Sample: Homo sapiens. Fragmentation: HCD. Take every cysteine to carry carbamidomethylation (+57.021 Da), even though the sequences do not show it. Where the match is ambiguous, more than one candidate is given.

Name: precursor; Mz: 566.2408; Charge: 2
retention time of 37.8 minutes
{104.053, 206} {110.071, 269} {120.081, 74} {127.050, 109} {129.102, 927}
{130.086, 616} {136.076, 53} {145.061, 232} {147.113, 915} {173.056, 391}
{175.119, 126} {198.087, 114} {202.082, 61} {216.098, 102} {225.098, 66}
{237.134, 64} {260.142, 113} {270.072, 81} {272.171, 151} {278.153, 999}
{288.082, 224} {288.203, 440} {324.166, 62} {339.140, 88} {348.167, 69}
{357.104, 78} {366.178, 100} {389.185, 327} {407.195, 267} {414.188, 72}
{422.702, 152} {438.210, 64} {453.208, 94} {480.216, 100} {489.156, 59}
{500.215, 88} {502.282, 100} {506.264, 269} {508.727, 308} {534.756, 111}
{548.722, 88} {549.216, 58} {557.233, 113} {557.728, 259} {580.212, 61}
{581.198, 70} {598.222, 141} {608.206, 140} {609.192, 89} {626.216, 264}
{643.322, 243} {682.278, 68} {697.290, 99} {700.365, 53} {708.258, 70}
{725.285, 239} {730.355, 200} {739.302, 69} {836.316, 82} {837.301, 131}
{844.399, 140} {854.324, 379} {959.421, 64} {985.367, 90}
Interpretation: DGDNSHVEMK (confidence 99%)
Theoretical neutral mass: 1130.4662 Da; Taxon: Homo sapiens; Measured neutral mass: 1130.467 Da
Marked peaks:
147.113  y(1)
278.153  y(2)
407.195  y(3)
506.264  y(4)
643.322  y(5)
730.355  y(6)
844.399  y(7)
422.702  y(7)++
959.421  y(8)
480.216  y(8)++
508.727  y(9)++
173.056  b(2)
288.082  b(3)
489.156  b(5)
626.216  b(6)
725.285  b(7)
854.324  b(8)
985.367  b(9)
129.102  y(1)-H2O
130.086  y(1)-NH3
260.142  y(2)-H2O
389.185  y(3)-H2O
414.188  y(7)-NH3++
500.215  y(9)-NH3++
270.072  b(3)-H2O
608.206  b(6)-H2O
609.192  b(6)-NH3
708.258  b(7)-NH3
836.316  b(8)-H2O
837.301  b(8)-NH3
145.061  a(2)
598.222  a(6)
697.290  a(7)
557.233  precursor-H2O++
557.728  precursor-NH3++
202.082  NS internal
225.098  SH internal
237.134  HV internal
324.166  SHV internal
339.140  NSH internal
348.167  HVE-H2O internal
366.178  HVE internal
438.210  NSHV internal
453.208  SHVE internal
104.053  imm(M)
110.071  imm(H)